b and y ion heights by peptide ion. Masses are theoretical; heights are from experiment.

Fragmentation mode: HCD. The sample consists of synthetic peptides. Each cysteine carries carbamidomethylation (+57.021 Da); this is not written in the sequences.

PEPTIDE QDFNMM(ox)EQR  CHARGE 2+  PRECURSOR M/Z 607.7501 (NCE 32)
175.1190 100 y1
244.0928 39 b2
303.1775 29 y2
355.6516 1 y5(2+)
391.1612 6 b3
432.2201 35 y3
505.2041 3 b4
579.2555 48 y4
636.2446 2 b5
710.2960 22 y5
824.3389 27 y6
971.4073 21 y7
1086.4343 3 y8

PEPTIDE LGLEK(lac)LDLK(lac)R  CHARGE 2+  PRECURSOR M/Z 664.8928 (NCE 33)
171.1128 19 b2
175.1190 40 y1
284.1969 15 b3
375.2350 16 y2
413.2395 10 b4
458.7767 8 y6(2+)
488.3191 39 y3
523.2980 4 y7(2+)
579.8401 3 y8(2+)
603.3461 73 y4
613.3555 11 b5
716.4301 100 y5
841.4666 2 b7
916.5462 89 y6
1045.5887 66 y7
1158.6729 11 y8
1215.6943 29 y9

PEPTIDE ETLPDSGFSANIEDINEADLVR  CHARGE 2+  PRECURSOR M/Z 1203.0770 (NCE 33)
175.1190 54 y1
387.2714 44 y3
441.2344 27 b4
502.2984 24 y4
816.4210 38 y7
929.5051 37 y8
1031.4899 45 y19(2+)
1044.5320 53 y9
1173.5746 100 y10
1286.6587 44 y11
1400.7015 62 y12
1471.7388 26 y13
1558.7708 92 y14

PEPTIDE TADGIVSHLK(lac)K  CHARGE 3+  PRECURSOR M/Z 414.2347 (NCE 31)
147.1128 100 y1
173.0921 90 b2
288.1190 1 b3
299.1896 5 y4(2+)
342.7056 8 y5(2+)
347.2289 12 y2
392.2398 39 y6(2+)
448.7818 2 y7(2+)
460.3130 21 y3
477.2926 24 y8(2+)
534.8060 33 y9(2+)
557.2930 9 b6
570.3246 21 y10(2+)
597.3719 18 y4
684.4039 52 y5
783.4723 52 y6
896.5564 5 y7
953.5778 6 y8

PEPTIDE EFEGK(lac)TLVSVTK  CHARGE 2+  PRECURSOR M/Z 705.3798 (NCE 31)
147.1128 24 y1
248.1605 55 y2
277.1183 38 b2
347.2289 18 y3
406.1609 5 b3
434.2609 92 y4
463.1823 2 b4
474.2922 5 y8(2+)
502.8029 1 y9(2+)
532.2689 1 b9(2+)
533.3293 39 y5
567.3243 1 y10(2+)
640.8585 2 y11(2+)
646.4134 41 y6
663.2985 2 b5
747.4611 100 y7
764.3461 1 b6
877.4302 1 b7
947.5771 17 y8
976.4986 1 b8
1004.5986 60 y9
1063.5306 1 b9
1133.6412 30 y10

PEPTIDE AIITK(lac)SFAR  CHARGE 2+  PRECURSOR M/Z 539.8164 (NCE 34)
175.1190 13 y1
185.1284 32 b2
246.1561 4 y2
298.2125 4 b3
340.6899 3 y5(2+)
391.2138 10 y6(2+)
393.2245 6 y3
399.2602 2 b4
447.7558 3 y7(2+)
480.2565 33 y4
680.3726 37 y5
781.4203 100 y6
894.5043 90 y7
1007.5884 1 y8

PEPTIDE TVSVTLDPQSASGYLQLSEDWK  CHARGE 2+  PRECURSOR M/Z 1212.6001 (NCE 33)
147.1128 25 y1
201.1234 100 b2
288.1554 92 b3
333.1921 53 y2
448.2191 27 y3
664.2937 67 y5
716.3825 17 b7
777.3777 44 y6
1018.5204 31 y8
1325.6372 44 y11
1483.7063 26 y13
1708.8177 39 y15

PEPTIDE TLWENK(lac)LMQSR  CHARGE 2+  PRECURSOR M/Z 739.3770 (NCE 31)
175.1190 54 y1
215.1390 58 b2
262.1510 43 y2
390.2096 39 y3
401.2183 17 b3
417.7287 4 y6(2+)
474.7502 5 y7(2+)
521.2501 72 y4
530.2609 6 b4
539.2715 6 y8(2+)
632.3112 11 y9(2+)
634.3341 73 y5
644.3038 11 b5
834.4502 35 y6
844.4199 13 b6
948.4931 86 y7
957.5040 3 b7
1077.5358 100 y8
1263.6150 60 y9
1303.6351 1 b10
1376.6991 1 y10

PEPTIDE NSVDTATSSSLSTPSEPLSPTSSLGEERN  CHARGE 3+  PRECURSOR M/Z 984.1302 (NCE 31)
133.0608 3 y1
202.0822 16 b2
289.1619 8 y2
301.1506 13 b3
416.1776 11 b4
418.2045 26 y3
496.7358 1 y9(2+)
517.2253 10 b5
545.2622 33 y10(2+)
547.2471 4 y4
588.2624 11 b6
588.7782 12 y11(2+)
604.2686 33 y5
689.3101 15 b7
693.8466 43 y13(2+)
717.3526 19 y6
758.3679 9 y14(2+)
776.3421 1 b8
804.3846 11 y7
850.4103 34 y16(2+)
863.3741 6 b9
891.4166 36 y8
900.9341 7 y17(2+)
950.4061 1 b10
992.4644 13 y9
1063.4902 1 b11
1089.5171 100 y10
1150.5222 3 b12
1176.5491 53 y11
1251.5699 2 b13
1268.1064 2 y25(2+)
1289.6332 6 y12
1386.6859 41 y13
1515.7285 1 y14
1564.6973 1 b16
1602.7606 2 y15
1699.8134 9 y16

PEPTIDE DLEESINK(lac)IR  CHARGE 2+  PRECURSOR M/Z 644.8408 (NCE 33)
175.1190 52 y1
229.1183 65 b2
288.2030 20 y2
358.1609 20 b3
487.2035 5 b4
488.3191 18 y3
501.2429 8 b8(2+)
557.7850 6 b9(2+)
574.2355 3 b5
602.3621 69 y4
715.4461 35 y5
802.4781 100 y6
931.5207 78 y7
1001.4786 3 b8
1060.5634 60 y8

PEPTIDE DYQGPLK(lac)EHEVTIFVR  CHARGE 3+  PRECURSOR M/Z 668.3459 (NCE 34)
175.1190 47 y1
274.1874 15 y2
279.0975 26 b2
407.1561 8 b3
421.2558 20 y3
464.1776 3 b4
500.7823 19 y8(2+)
534.3398 9 y4
565.3036 6 y9(2+)
635.3875 35 y5
665.3617 35 y10(2+)
721.9037 11 y11(2+)
734.4559 35 y6
770.4301 35 y12(2+)
798.9409 100 y13(2+)
863.4985 35 y7
1000.5574 63 y8
1129.6000 54 y9
1329.7162 20 y10
1442.8002 9 y11

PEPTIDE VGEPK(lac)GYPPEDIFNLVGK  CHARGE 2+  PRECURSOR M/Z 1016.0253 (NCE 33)
147.1128 7 y1
157.0972 5 b2
204.1343 11 y2
286.1397 7 b3
303.2027 8 y3
383.1925 1 b4
416.2867 4 y4
530.3297 7 y5
566.3058 1 y10(2+)
583.3086 4 b5
614.8323 6 y11(2+)
640.3301 4 b6
677.3981 8 y6
790.4822 6 y7
803.3934 14 b7
873.4590 8 y15(2+)
905.5091 4 y8
1034.5516 1 y9
1126.5415 1 b10
1131.6045 12 y10
1228.6572 100 y11
1391.7206 5 y12
1448.7421 10 y13
1648.8582 1 y14
1745.9109 1 y15

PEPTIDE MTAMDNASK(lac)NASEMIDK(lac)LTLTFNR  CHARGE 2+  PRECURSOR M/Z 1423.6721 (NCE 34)
175.1190 100 y1
289.1619 21 y2
304.1326 21 b3
436.2303 33 y3
537.2780 69 y4
650.3621 31 y5
751.4097 47 y6
864.4938 24 y7
1064.6099 74 y8
1179.6368 36 y9
1639.8359 43 y13
1824.9160 27 y15

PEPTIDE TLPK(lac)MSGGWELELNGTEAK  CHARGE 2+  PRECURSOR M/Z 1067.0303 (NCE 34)
147.1128 31 y1
215.1390 32 b2
218.1499 50 y2
347.1925 11 y3
448.2402 23 y4
505.2617 66 y5
512.3079 16 b4
619.3046 91 y6
732.3887 80 y7
843.4138 12 b15(2+)
861.4312 48 y8
959.9644 57 y17(2+)
974.5153 49 y9
1103.5579 62 y10
1289.6372 33 y11
1346.6587 32 y12
1403.6802 60 y13
1490.7122 100 y14
1621.7527 100 y15
1821.8688 18 y16